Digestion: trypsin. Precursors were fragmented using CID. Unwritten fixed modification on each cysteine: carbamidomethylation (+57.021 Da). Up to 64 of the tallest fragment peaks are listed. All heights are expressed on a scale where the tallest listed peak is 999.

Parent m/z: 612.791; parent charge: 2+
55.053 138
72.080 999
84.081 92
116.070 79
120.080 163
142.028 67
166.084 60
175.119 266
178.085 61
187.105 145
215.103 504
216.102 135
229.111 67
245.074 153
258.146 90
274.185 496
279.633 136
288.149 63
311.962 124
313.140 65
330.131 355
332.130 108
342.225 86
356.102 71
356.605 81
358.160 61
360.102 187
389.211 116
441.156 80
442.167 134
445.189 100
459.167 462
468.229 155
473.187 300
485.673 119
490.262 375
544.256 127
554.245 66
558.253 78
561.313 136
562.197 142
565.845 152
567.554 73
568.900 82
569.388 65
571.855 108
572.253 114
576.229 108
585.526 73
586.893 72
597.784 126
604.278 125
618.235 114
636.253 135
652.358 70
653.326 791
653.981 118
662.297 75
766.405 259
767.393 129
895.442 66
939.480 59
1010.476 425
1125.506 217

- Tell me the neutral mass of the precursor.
  M = (m/z − 1.00728) × 2 = 1223.567 Da.

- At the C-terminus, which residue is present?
  R, arginine.

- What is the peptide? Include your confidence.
  VDDELYTDVR, 99%

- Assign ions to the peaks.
  y1	175.12
y2	274.19
y3	389.21
y4	490.26
y5	653.33
y6	766.41
y7	895.44
y8	1010.48
y9	1125.51
b2	215.10
b3	330.13
b4	459.17
b5	572.25
b4-H2O	441.16
b5-H2O	554.25
a2	187.11
a5	544.26
prec-NH3²⁺	604.28
internal-DE	245.07
internal-DEL	358.16
internal-DDE	360.10
internal-DDEL	473.19
immonium V	72.08

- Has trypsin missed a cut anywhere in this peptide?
  No missed cleavages.

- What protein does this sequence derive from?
  Bifunctional protein GlmU (C439_12519, M0IVG1), residues 330 to 339 (not unique: other genes encoding it, 1).